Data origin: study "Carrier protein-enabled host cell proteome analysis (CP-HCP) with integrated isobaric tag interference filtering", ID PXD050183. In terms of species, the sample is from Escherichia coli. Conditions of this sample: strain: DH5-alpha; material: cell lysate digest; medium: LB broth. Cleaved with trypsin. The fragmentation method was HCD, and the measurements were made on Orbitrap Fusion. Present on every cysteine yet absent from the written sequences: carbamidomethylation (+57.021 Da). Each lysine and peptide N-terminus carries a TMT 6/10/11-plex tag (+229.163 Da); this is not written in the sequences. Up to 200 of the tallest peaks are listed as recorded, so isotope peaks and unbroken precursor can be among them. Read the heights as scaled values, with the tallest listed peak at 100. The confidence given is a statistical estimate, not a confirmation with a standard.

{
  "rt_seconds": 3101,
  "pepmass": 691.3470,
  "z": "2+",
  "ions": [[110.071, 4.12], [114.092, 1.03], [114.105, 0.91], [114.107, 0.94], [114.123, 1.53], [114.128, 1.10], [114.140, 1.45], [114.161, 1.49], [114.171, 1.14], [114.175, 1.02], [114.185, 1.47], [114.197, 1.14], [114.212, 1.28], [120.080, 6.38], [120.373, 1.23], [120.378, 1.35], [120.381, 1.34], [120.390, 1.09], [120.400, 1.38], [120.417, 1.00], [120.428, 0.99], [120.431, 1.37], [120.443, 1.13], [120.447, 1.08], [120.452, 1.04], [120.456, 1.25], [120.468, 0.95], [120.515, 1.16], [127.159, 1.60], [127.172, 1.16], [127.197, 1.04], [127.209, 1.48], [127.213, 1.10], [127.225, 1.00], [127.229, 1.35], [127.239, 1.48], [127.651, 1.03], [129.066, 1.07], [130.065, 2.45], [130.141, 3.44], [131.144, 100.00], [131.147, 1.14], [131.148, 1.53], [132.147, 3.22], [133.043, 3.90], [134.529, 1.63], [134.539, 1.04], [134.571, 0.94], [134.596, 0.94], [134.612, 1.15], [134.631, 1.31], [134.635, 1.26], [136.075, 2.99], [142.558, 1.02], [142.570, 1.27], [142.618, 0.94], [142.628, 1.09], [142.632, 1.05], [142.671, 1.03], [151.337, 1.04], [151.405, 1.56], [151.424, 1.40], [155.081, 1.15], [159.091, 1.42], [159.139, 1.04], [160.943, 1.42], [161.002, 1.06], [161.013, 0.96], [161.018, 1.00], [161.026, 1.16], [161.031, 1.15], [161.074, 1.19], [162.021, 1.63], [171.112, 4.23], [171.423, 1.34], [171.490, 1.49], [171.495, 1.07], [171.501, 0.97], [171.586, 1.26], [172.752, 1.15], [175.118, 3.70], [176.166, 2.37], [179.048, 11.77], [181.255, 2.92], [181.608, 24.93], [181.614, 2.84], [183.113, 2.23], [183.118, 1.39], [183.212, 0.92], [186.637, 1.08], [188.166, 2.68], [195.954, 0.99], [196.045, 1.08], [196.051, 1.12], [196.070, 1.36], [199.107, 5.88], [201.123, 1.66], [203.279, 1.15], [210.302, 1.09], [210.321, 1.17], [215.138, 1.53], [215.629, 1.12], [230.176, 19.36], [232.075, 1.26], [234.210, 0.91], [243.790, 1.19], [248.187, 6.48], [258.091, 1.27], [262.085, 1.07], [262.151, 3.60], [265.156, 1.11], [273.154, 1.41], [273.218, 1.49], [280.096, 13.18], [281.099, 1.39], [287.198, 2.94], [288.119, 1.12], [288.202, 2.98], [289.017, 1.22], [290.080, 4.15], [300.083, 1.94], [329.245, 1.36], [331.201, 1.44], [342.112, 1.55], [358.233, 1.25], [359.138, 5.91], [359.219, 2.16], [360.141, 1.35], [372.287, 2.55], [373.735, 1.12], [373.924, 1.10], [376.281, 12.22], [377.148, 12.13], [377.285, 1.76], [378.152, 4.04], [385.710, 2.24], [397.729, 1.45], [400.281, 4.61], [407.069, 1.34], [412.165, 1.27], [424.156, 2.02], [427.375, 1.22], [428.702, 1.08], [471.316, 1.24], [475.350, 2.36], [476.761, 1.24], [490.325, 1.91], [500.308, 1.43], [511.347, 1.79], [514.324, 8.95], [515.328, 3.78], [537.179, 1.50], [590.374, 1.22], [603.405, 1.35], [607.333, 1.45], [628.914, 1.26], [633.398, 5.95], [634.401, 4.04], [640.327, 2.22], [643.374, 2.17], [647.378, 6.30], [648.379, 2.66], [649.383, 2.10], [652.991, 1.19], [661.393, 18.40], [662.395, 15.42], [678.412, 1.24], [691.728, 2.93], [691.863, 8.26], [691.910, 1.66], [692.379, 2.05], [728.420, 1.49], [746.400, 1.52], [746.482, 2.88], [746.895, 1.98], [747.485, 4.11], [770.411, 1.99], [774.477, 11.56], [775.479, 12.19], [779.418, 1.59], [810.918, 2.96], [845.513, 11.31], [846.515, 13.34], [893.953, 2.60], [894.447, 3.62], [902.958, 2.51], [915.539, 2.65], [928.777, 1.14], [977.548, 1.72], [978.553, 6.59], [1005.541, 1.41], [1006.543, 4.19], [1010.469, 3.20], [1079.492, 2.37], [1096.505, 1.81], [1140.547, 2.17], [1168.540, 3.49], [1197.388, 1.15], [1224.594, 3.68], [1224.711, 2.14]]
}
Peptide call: GINFIACPTC
Confidence: 0.99
Runners-up: none
Modified residues: only the fixed ones; Calculated monoisotopic mass: 1380.6733 Da; Precursor mass error: +4.5 ppm; Cleavages seen: 9 of 9; From protein: 4-hydroxy-3-methylbut-2-en-1-yl diphosphate synthase (flavodoxin) (ispG, P62622); Precursor neutral mass: 1380.679 Da
Assignments:
mz,ion
179.05,y1 +C
280.10,y2 +T
377.15,y3 +P
537.18,y4 +C
287.20,b1 +G
400.28,b2 +I
514.32,b3 +N
661.39,b4 +F
774.48,b5 +I
845.51,b6 +A
1005.54,b7 +C
262.09,y2-H2O
359.14,y3-H2O
643.37,b4-H2O
372.29,a2
633.40,a4
746.48,a5
977.55,a7
120.08,imm. F
133.04,imm. C(cam)
130.14,tag reporter
131.14,tag reporter
131.15,tag reporter
131.15,tag reporter
132.15,tag reporter isotope
281.10,y2 isotope
360.14,y3-H2O isotope
378.15,y3 isotope
515.33,b3 isotope
634.40,a4 isotope
662.40,b4 isotope